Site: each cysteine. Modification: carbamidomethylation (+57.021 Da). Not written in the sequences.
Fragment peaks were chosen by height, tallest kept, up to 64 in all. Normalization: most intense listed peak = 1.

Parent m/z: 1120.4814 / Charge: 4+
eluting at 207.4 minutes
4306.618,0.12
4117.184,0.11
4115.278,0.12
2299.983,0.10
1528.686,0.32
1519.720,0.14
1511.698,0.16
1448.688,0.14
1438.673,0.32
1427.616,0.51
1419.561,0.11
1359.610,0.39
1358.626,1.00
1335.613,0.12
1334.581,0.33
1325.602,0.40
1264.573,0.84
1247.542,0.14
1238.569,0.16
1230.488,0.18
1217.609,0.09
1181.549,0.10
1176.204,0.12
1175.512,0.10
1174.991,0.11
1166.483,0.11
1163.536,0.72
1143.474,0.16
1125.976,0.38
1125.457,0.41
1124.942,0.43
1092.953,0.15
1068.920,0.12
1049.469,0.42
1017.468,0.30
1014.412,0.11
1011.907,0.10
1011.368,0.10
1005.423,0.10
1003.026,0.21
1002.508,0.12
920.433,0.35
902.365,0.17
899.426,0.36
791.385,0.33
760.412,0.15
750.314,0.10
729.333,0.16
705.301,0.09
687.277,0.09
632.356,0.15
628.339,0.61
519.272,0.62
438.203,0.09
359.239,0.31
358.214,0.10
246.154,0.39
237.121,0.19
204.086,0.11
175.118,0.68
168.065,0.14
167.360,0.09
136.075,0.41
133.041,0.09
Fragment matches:
  175.12 y(1) +R
  246.15 y(2) +A
  359.24 y(3) +L
  519.27 y(4) +C
  632.36 y(5) +L
  760.41 y(6) +Q
  920.43 y(7) +C
  1049.47 y(8) +E
  1163.54 y(9) +N
  1264.57 y(10) +T
  1427.62 y(11) +Y
  1528.69 y(12) +T
  1014.41 b(8)
  1143.47 b(9) +E
  1230.49 b(10) +S
  902.37 b(15)++
  1124.94 b(19)++
  1419.56 b(25)++
  1247.54 y(10)-NH3
  1125.46 b(9)-H2O
  133.04 Imm-C(cam)
  136.08 Imm-Y
Proposed peptide: M[Oxidation]PICEHMVESPTCSQMSNLVCGTDGLTYTNECQLCLAR, low, 45%; alternatively MPICEHM[Oxidation]VESPTCSQMSNLVCGTDGLTYTNECQLCLAR, low, 45%
Same sequence; the site is what is uncertain.
From protein: Serine protease inhibitor Kazal-type 4 (SPINK4, O60575) | Precursor neutral mass: 4477.896 Da

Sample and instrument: This one is from Homo sapiens. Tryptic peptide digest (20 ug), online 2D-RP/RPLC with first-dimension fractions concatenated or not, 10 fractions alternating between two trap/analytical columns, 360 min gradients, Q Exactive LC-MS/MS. The sample: fraction: 06. The proteins underwent trypsin digestion. Fragmentation: HCD.